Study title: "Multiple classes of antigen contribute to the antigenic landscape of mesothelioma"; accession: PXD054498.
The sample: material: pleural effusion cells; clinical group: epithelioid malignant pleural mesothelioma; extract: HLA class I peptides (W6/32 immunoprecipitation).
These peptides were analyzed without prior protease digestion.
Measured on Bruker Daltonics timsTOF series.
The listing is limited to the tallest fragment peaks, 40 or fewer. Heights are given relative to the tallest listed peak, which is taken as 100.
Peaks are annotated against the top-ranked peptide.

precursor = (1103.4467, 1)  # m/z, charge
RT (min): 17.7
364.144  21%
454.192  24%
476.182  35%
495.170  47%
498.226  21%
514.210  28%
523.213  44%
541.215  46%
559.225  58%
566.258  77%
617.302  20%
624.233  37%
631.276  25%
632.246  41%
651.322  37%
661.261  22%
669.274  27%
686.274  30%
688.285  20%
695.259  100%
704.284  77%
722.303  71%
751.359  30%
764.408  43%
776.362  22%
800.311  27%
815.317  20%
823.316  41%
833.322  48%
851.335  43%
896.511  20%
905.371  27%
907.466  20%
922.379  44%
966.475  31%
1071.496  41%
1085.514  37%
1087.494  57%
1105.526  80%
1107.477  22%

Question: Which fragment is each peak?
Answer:
ion	m/z
y3-H2O+	364.144
b4-H2O+	454.192
internal DSYE	495.170
b5-H2O+	541.215
b5+	559.225
y5+	632.246
b6-H2O+	704.284
b6+	722.303
b7-H2O+	833.322
b7+	851.335
b8-NH3+	905.371
b8+	922.379

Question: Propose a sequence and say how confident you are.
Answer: EVQDSYEAY
Assignment confidence: confident

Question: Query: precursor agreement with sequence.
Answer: -5.5 ppm, based on a calculated m/z of 1103.4528.